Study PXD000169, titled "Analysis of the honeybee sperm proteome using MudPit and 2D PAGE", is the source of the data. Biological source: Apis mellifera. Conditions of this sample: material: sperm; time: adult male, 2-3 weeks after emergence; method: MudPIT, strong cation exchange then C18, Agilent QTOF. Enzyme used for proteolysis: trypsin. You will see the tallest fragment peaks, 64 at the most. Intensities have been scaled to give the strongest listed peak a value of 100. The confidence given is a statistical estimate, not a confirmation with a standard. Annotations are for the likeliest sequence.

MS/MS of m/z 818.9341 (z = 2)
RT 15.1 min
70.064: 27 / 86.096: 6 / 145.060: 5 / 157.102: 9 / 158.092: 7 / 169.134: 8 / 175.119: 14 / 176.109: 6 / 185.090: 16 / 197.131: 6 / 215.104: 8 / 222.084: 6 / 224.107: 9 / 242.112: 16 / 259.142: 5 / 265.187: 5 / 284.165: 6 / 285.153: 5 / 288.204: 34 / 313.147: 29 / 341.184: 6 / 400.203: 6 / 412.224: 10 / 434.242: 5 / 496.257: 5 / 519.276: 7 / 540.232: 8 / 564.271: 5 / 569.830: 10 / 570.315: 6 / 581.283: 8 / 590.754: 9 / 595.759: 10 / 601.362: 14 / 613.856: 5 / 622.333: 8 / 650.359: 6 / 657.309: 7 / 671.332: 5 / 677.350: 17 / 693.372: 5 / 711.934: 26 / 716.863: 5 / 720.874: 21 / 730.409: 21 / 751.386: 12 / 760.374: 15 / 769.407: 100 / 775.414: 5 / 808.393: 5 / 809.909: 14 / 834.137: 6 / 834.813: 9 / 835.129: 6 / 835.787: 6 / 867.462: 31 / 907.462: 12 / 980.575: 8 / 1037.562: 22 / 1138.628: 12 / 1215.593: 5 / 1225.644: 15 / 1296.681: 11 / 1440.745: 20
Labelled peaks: [(70.064, "Imm-P"), (86.096, "Imm-L/I"), (145.060, "int. SG"), (158.092, "y1-17"), (169.134, "a2"), (175.119, "y1"), (185.090, "int. PS"), (197.131, "b2"), (224.107, "int. PSG-18"), (242.112, "int. PSG"), (284.165, "b3"), (288.204, "y2"), (313.147, "int. PSGA"), (341.184, "b4"), (400.203, "y3-17"), (412.224, "b5"), (519.276, "y9(2+)"), (569.830, "y10(2+)"), (601.362, "y5"), (657.309, "b8"), (677.350, "y13(2+)"), (720.874, "y14(2+)"), (730.409, "y6"), (760.374, "y15-18(2+)"), (769.407, "y15(2+)"), (809.909, "precursor-18(2+)"), (867.462, "y7"), (907.462, "b10"), (980.575, "y8"), (1037.562, "y9"), (1138.628, "y10"), (1225.644, "y11"), (1296.681, "y12"), (1440.745, "y14")]
Assignment: VPSGASTGIHEALELR
Chance of being right: 0.99
Modifications: none; Molecular formula: C70H117N21O24; Precursor error: -2.7 ppm; Bonds covered: 13 of 15; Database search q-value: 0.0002; Protein's organism: Apis mellifera; Measured neutral mass: 1635.854 Da; Specificity: one end was not made by the enzyme; Order not fixed by the main ion series: A12-E14